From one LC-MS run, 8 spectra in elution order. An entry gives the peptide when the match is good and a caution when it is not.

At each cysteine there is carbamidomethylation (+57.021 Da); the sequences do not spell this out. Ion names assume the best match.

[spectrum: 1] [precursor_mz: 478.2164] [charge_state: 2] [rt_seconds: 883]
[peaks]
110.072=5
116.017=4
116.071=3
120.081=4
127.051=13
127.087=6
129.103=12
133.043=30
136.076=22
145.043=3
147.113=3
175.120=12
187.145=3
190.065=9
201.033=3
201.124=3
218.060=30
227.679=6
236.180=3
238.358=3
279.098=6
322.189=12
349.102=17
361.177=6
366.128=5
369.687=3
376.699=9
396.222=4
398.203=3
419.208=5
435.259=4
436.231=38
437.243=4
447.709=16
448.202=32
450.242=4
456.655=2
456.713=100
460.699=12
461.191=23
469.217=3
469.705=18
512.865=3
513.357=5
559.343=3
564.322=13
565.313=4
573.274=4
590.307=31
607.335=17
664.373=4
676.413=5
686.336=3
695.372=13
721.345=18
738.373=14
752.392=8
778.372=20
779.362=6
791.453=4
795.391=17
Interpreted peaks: 175.120 [y1], 322.189 [y2], 436.231 [y3], 607.335 [y4], 738.373 [y5], 369.687 [y5^2], 795.391 [y6], 398.203 [y6^2], 218.060 [b2], 349.102 [b3], 419.208 [y3-NH3], 590.307 [y4-NH3], 721.345 [y5-NH3], 361.177 [y5-NH3^2], 778.372 [y6-NH3], 133.043 [a1], 190.065 [a2], 469.217 [precursor-H2O^2], 469.705 [precursor-NH3^2], 120.081 [F immonium]
Leading candidate: CGMK[+43.0058]NFR
ID confidence: 90%

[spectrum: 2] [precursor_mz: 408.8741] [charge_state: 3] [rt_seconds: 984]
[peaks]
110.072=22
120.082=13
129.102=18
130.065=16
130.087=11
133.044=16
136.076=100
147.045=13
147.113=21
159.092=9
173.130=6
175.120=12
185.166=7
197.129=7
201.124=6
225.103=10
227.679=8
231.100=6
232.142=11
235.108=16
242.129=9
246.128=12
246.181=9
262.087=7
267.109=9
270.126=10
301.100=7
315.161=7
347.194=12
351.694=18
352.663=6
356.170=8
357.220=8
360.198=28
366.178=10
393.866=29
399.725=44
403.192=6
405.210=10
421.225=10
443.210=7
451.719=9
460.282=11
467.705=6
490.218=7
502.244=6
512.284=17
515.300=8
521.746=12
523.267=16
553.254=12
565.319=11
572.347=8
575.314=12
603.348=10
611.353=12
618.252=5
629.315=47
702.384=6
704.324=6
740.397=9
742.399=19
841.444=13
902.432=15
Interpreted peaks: 147.113 [y1], 246.181 [y2], 512.284 [y4], 611.353 [y5], 740.397 [y6], 841.444 [y7], 421.225 [y7^2], 490.218 [b8^2], 129.102 [y1-H2O], 130.087 [y1-NH3], 356.170 [a3], 110.072 [H immonium], 159.092 [W immonium]
Leading candidate: NT[-18.0106]WTEVHEVK
ID confidence: 85%
Competing matches: other (15%)

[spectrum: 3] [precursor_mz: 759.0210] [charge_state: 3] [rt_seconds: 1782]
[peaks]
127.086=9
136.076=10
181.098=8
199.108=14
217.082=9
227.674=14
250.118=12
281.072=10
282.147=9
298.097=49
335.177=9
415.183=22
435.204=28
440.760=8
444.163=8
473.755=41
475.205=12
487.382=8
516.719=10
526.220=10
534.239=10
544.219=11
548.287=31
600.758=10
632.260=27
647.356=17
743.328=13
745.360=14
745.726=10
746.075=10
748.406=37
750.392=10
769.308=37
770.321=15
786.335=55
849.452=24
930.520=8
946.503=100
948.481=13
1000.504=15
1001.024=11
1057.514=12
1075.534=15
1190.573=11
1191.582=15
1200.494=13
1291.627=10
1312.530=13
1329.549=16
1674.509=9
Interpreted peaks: 435.204 [y3], 548.287 [y4], 647.356 [y5], 748.406 [y6], 849.452 [y7], 946.503 [y8], 473.755 [y8^2], 1190.573 [y10], 1291.627 [y11], 745.360 [y13^2], 298.097 [b2], 786.335 [b6], 600.758 [b10^2], 1329.549 [b11], 769.308 [b6-NH3], 534.239 [b9-H2O^2], 1312.530 [b11-NH3], 181.098 [int. PT-H2O], 199.108 [int. PT], 217.082 [int. TD], 415.183 [int. PTTD], 136.076 [Y immonium], 1191.582 [y10+i]
Leading candidate: CHPGYK[+43.0058]PTTDEPTTVICQK
ID confidence: 90%

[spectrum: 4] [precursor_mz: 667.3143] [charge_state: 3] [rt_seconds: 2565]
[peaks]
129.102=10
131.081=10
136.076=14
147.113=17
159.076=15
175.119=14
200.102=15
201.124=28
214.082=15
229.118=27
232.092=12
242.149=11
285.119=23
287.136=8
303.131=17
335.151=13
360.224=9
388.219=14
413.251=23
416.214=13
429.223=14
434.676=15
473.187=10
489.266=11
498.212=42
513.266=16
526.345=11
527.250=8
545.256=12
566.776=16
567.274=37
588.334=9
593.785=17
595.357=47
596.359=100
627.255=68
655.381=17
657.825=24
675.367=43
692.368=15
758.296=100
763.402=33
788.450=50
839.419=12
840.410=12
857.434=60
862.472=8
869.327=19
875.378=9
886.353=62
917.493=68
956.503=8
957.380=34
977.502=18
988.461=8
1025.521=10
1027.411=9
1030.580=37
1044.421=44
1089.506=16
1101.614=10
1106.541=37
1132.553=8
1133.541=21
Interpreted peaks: 175.119 [y1], 335.151 [y2], 498.212 [y3], 627.255 [y4], 758.296 [y5], 886.353 [y6], 1044.421 [y8], 242.149 [b2], 413.251 [b3], 655.381 [b5], 857.434 [b7], 429.223 [b7^2], 956.503 [b8], 869.327 [y6-NH3], 434.676 [y6-H2O^2], 839.419 [b7-H2O], 840.410 [b7-NH3], 1025.521 [b9-H2O], 513.266 [b9-H2O^2], 131.081 [int. SA-CO], 159.076 [int. SA], 200.102 [int. AQ], 287.136 [int. SAQ], 136.076 [Y immonium]
Leading candidate: IQK[+43.0058]LESDVSAQMEYCR
ID confidence: 75%
Competing matches: [+43.0058]-IQKLESDVSAQMEYCR (10%); other (15%)
The doubt is over which residue is modified.

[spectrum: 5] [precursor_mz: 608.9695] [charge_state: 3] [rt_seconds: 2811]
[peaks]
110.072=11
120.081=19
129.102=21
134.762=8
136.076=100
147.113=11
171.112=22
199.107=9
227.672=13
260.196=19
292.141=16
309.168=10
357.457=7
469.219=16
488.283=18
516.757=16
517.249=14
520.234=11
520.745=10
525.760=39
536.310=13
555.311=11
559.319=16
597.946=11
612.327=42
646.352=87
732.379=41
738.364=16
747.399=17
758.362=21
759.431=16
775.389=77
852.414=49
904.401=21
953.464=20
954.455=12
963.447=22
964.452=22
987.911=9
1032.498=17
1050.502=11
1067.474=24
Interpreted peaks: 147.113 [y1], 260.196 [y2], 536.310 [y4], 738.364 [y6], 852.414 [y7], 953.464 [y8], 1050.502 [y9], 525.760 [y9^2], 309.168 [b2], 555.311 [b4], 612.327 [b5], 775.389 [b6], 129.102 [y1-H2O], 1032.498 [y9-H2O], 516.757 [y9-H2O^2], 517.249 [y9-NH3^2], 292.141 [b2-NH3], 758.362 [b6-NH3], 747.399 [a6], 171.112 [int. PT-CO], 199.107 [int. PT], 110.072 [H immonium], 120.081 [F immonium], 136.076 [Y immonium]
Leading candidate: K[+43.0058]HFVGYPTNSDFELK
ID confidence: 85%
Competing matches: other (15%)

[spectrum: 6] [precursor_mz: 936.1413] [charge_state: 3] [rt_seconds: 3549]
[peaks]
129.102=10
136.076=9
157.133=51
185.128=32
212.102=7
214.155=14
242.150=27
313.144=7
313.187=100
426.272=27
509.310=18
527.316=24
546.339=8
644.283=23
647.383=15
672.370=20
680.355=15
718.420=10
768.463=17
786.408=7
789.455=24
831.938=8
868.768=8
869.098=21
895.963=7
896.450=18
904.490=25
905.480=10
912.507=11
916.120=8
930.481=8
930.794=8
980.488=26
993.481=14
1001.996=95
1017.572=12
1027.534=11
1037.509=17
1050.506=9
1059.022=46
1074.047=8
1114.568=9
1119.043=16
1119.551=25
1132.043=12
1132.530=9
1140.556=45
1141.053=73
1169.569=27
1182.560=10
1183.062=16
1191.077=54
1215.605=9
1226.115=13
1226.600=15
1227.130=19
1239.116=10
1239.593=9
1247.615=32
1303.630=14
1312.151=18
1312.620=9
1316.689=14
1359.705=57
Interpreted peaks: 546.339 [y4], 647.383 [y5], 718.420 [y6], 789.455 [y7], 904.490 [y8], 1017.572 [y9], 1359.705 [y12], 680.355 [y12^2], 895.963 [y16^2], 1001.996 [y18^2], 1059.022 [y19^2], 1140.556 [y20^2], 1191.077 [y21^2], 1247.615 [y22^2], 185.128 [b2], 313.187 [b3], 426.272 [b4], 527.316 [b5], 993.481 [y18-NH3^2], 1050.506 [y19-NH3^2], 1132.043 [y20-NH3^2], 1182.560 [y21-NH3^2], 1239.116 [y22-NH3^2], 509.310 [b5-H2O], 672.370 [b6-H2O], 786.408 [b7-H2O], 157.133 [a2], 212.102 [int. NP], 214.155 [int. IQ-CO], 242.150 [int. IQ], 136.076 [Y immonium], 1141.053 [y20^2+i], 1183.062 [y21-NH3^2+i]
Leading candidate: AIQLTYNPDESSKPNMIDAATLK[+43.0058]SR
ID confidence: 60%
Competing matches: other (40%)

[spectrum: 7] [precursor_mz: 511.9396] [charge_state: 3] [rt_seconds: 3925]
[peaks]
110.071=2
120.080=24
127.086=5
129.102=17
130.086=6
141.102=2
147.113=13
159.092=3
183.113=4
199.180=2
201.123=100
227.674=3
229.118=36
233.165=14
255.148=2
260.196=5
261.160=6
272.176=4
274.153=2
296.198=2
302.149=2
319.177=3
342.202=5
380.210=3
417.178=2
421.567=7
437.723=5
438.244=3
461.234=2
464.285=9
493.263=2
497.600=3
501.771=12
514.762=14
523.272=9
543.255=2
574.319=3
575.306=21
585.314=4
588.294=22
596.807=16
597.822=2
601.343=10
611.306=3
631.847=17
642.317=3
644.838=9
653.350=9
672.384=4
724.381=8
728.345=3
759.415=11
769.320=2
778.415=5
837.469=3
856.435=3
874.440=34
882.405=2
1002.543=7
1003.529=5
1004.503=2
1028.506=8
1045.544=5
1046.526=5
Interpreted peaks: 147.113 [y1], 260.196 [y2], 464.285 [y4], 601.343 [y5], 672.384 [y6], 759.415 [y7], 380.210 [y7^2], 874.440 [y8], 437.723 [y8^2], 1045.544 [y9], 523.272 [y9^2], 596.807 [y10^2], 653.350 [y11^2], 229.118 [b2], 342.202 [b3], 129.102 [y1-H2O], 130.086 [y1-NH3], 856.435 [y8-H2O], 1028.506 [y9-NH3], 514.762 [y9-NH3^2], 588.294 [y10-NH3^2], 644.838 [y11-NH3^2], 201.123 [a2], 233.165 [int. LF-CO], 261.160 [int. LF], 319.177 [int. FK[+43.0058]], 110.071 [H immonium], 120.080 [F immonium]
Leading candidate: DLLFK[+43.0058]DSAHGFLK
ID confidence: 90%

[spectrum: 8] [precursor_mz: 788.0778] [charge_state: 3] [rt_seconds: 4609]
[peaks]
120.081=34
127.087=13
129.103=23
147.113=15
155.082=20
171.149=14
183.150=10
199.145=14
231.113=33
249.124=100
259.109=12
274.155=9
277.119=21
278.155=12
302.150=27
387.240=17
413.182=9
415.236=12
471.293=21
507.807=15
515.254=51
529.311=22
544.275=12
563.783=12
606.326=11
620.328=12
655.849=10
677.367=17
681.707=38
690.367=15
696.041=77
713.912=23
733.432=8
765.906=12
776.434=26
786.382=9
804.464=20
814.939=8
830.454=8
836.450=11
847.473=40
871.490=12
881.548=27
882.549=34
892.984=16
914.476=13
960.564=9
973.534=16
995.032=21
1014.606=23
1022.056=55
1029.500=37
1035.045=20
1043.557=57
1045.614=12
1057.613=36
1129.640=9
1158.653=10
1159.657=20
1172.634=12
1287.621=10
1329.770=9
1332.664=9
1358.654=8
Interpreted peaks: 147.113 [y1], 278.155 [y2], 677.367 [y5], 776.434 [y6], 847.473 [y7], 960.564 [y8], 1057.613 [y9], 529.311 [y9^2], 1172.634 [y10], 836.450 [y14^2], 892.984 [y15^2], 995.032 [y17^2], 1043.557 [y18^2], 696.041 [y18^3], 277.119 [b2], 129.103 [y1-H2O], 830.454 [y7-NH3], 415.236 [y7-H2O^2], 1035.045 [y18-NH3^2], 259.109 [b2-H2O], 413.182 [b4-H2O], 1287.621 [b11-H2O], 249.124 [a2], 302.150 [int. FPG], 544.275 [int. PGFLE], 120.081 [F immonium]
Leading candidate: EFPGFLENQKDPLAVDK[+43.0058]IMK
ID confidence: 90%

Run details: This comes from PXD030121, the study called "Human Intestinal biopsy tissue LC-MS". Sample origin: Homo sapiens. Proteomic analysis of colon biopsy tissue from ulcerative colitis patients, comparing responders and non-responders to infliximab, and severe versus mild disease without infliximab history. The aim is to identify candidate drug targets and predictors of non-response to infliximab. Sample conditions: material: colon biopsy tissue; clinical group: severe ulcerative colitis; treatment: none (no infliximab history). Cleaved with trypsin. Instrument and fragmentation method: Orbitrap Exploris 480, HCD.